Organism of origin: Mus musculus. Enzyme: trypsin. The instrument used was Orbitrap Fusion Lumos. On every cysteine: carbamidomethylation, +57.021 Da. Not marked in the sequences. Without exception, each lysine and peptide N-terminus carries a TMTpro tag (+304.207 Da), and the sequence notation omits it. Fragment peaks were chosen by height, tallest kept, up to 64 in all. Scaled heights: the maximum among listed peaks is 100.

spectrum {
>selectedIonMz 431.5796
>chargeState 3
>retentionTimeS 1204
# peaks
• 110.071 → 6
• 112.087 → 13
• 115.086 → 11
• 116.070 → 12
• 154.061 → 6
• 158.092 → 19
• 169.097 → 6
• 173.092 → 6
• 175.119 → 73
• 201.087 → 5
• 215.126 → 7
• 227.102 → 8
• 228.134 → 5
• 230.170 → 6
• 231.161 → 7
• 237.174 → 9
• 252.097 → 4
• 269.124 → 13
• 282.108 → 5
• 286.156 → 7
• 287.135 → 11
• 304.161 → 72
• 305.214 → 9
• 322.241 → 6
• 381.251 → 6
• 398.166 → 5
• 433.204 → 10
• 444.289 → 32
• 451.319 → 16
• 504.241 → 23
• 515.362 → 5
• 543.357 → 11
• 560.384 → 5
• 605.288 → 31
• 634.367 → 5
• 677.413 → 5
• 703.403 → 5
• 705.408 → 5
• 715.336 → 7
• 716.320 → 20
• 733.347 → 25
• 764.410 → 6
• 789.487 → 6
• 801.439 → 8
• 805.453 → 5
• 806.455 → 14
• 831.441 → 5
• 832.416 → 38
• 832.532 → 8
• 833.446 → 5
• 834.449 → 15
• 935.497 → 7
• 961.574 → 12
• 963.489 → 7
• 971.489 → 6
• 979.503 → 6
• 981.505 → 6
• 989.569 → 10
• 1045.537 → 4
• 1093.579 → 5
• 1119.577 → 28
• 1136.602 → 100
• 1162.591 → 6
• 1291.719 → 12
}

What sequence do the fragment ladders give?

The neutral mass calculated from the precursor m/z 431.5796 and charge 3+ is 1291.717 Da.

y ions: C-terminus first, starting mass water plus a proton (19.018):
y1 175.119: +156.101 = R
y2 304.161: +129.042 = E
y3 433.204: +129.043 = E
y4 504.241: +71.037 = A
y5 605.288: +101.047 = T
y6 733.347: +128.059 = Q
y7 832.416: +99.069 = V
From the last y ion to the whole peptide (MH+): 460.31 = R with the terminal +304.21

Here is the b series, read from the N-terminus and starting from a proton (1.007):
b2 560.384: +559.377 = a gap (could be R + V, after taking off the terminal +304.21, in either order)
b4 789.487: +229.103 = a gap (could be Q + T, in either order)
b6 989.569: +200.082 = a gap (could be A + E, in either order)
The gap from the last b ion to the whole peptide (MH+, less water) is 285.14, which corresponds to a gap (could be E + R, or V + W, in either order)

The peptide that matches is RVQTAEER, with a calculated mass of 1291.717 Da.

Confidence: high, 99%
Fragment ions: 175.119: y1+, 304.161: y2+, 433.204: y3+, 504.241: y4+, 605.288: y5+, 733.347: y6+, 832.416: y7+, 231.161: b1++, 560.384: b2+, 789.487: b4+, 989.569: b6+, 158.092: y1-NH3+, 287.135: y2-NH3+, 715.336: y6-H2O+, 716.320: y6-NH3+, 543.357: b2-NH3+, 961.574: a6+, 173.092: int(TA), 201.087: int(AE), 228.134: int(VQ), 112.087: immonium R-NH3, 305.214: intact tag